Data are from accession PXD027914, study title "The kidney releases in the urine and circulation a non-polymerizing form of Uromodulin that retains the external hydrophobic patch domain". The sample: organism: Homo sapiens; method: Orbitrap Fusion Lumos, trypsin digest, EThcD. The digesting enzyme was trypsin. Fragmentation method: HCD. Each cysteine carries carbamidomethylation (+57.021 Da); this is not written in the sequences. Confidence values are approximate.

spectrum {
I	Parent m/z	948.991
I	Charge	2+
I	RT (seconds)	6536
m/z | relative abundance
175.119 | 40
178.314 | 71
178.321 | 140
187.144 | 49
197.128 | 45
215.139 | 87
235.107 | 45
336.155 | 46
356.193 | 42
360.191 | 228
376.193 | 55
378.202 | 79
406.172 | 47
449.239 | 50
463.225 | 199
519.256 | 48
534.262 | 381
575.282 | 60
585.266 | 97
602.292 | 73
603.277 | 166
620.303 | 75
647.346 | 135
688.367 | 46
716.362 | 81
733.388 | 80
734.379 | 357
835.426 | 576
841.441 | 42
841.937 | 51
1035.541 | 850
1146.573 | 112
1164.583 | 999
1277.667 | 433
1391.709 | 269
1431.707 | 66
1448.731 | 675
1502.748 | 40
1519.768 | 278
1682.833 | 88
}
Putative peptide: LTYAGNLESLTSIASNSR
Reliability: confident
Chemical formula: C80H133N23O30; Backbone bonds with an ion: 14 of 17; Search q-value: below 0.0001; Measured neutral mass: 1895.967 Da; Stretches of unproven order: L1-T2, S9-L10, N16-S17
Peak annotations: 175.12 [y1], 187.14 [a2], 197.13 [b2-H2O], 215.14 [b2], 235.11 [internal-YA], 336.16 [internal-TYA], 356.19 [internal-AGNL], 360.19 [b3-H2O], 376.19 [y3], 378.20 [b3], 406.17 [internal-YAGN], 449.24 [b4], 463.23 [y4], 534.26 [y5], 602.29 [b6-H2O], 603.28 [b6-NH3], 620.30 [b6], 647.35 [y6], 716.36 [b7-NH3], 733.39 [b7], 734.38 [y7], 835.43 [y8], 1035.54 [y10], 1146.57 [b11-NH3], 1164.58 [y11], 1277.67 [y12], 1391.71 [y13], 1431.71 [y14-NH3], 1448.73 [y14], 1502.75 [y15-NH3], 1519.77 [y15], 1682.83 [y16]